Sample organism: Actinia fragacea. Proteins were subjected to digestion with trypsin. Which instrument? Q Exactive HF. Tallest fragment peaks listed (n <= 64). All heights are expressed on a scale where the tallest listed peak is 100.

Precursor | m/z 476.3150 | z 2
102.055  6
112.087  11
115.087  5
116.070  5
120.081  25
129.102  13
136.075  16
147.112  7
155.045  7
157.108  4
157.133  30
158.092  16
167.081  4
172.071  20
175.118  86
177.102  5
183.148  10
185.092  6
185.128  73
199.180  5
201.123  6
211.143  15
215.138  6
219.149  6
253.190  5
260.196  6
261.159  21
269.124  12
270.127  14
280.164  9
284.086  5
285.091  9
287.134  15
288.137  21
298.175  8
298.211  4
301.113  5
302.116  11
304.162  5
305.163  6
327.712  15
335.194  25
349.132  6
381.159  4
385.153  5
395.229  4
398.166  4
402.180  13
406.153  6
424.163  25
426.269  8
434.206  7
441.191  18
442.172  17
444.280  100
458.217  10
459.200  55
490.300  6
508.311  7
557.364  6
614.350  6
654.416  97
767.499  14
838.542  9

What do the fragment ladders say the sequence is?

Since the precursor at m/z 476.3150 has charge 2+, its neutral mass is 950.615 Da.

y ions: C-terminus first, starting mass water plus a proton (19.018):
y1 147.112: +128.094 = K
y2 260.196: +113.084 = L/I
y4 444.280: +184.084 = a gap consistent with P + S
y5 557.364: +113.084 = L/I
y6 654.416: +97.052 = P
y7 767.499: +113.083 = L/I
y8 838.542: +71.043 = A
MH+ exceeds the last y ion by 113.08, corresponding to L/I

b series, N-terminal residue first, counted from a proton (1.007):
b2 185.128: +184.121 = a gap consistent with A + L/I
b3 298.211: +113.083 = L/I

Sequence with mass gaps: LALPL[gap 184.084]LK. L is written for L/I.

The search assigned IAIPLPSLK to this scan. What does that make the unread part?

PS weighs 184.085, for the gap of 184.084.
Total: 950.616 Da calculated, 950.615 Da from the precursor.

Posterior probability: 0.99
Ion assignments: 129.102 y1-H2O+, 147.112 y1+, 157.133 a2+, 185.128 b2+, 260.196 y2+, 280.164 internal LPS-H2O, 298.175 internal LPS, 298.211 b3+, 327.712 y6++, 395.229 internal PLPS, 426.269 y4-H2O+, 444.280 y4+, 508.311 internal PLPSL, 557.364 y5+, 654.416 y6+, 767.499 y7+, 838.542 y8+